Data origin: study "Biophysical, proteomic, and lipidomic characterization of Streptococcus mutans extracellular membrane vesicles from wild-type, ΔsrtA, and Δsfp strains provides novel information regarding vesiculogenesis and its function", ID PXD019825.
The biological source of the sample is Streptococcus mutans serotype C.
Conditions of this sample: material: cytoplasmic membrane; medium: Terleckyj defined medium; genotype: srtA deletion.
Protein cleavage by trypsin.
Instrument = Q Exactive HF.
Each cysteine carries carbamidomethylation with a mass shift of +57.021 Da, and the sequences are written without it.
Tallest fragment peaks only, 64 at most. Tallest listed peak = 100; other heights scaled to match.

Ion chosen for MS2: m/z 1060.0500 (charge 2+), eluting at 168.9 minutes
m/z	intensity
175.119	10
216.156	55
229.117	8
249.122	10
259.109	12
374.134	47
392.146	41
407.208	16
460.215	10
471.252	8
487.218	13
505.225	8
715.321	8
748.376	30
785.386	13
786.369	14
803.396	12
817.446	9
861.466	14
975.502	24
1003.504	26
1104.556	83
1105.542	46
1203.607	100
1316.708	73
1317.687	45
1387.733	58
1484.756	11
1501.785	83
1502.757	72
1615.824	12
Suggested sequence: EFDLLNALVENINQVMTR (99%)
Molecular formula: C92H151N25O30S; Calculated monoisotopic mass: 2118.0779 Da; Precursor error: +3.5 ppm; Bonds covered: 12 of 17; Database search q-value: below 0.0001; Measured neutral mass: 2118.085 Da; Residues whose order the peaks leave open: E1-D3, N13-V15, M16-T17
Labelled peaks: y_1 = 175.119, DL internal = 229.117, a_2 = 249.122, b_2-H2O = 259.109, b_3-H2O = 374.134, b_3 = 392.146, y_3 = 407.208, b_4-H2O = 487.218, b_4 = 505.225, b_6-NH3 = 715.321, y_6 = 748.376, b_7-H2O = 785.386, b_7-NH3 = 786.369, b_7 = 803.396, y_7 = 861.466, y_8 = 975.502, y_9 = 1104.556, y_10 = 1203.607, y_11 = 1316.708, y_12 = 1387.733, y_13-NH3 = 1484.756, y_13 = 1501.785